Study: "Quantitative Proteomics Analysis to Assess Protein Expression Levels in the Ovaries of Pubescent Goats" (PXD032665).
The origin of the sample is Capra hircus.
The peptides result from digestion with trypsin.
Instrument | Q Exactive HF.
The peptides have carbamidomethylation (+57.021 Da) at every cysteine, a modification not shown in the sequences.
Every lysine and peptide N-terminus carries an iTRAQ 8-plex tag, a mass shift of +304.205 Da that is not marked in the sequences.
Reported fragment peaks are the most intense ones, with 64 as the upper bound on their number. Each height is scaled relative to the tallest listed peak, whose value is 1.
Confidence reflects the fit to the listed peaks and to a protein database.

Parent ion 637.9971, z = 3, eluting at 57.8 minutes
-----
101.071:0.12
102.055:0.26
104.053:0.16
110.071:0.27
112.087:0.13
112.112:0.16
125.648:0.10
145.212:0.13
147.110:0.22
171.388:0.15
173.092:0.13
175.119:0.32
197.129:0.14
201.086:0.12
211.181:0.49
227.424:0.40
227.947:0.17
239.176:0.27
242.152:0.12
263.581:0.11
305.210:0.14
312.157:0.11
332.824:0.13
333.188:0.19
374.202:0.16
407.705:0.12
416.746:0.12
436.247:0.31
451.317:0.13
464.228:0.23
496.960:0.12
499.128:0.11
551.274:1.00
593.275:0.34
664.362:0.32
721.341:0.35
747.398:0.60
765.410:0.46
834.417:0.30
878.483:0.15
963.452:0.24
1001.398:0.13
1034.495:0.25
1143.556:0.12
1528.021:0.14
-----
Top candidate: MDLTLAELQEMASR, probability 99%
Calculated mass: 1910.9748 Da; Error: -2.8 ppm; Backbone bonds with an ion: 12 of 13
Ions assigned: 101.07 Q immonium; 102.06 E immonium; 104.05 M immonium; 112.09 R-NH3 immonium; 173.09 internal AE-CO; 175.12 y1; 201.09 internal AE; 305.21 intact tag; 333.19 y3; 436.25 b1; 464.23 y4; 551.27 b2; 593.28 y5; 664.36 b3; 721.34 y6; 747.40 b4-H2O; 765.41 b4; 834.42 y7; 878.48 b5; 963.45 y8; 1034.50 y9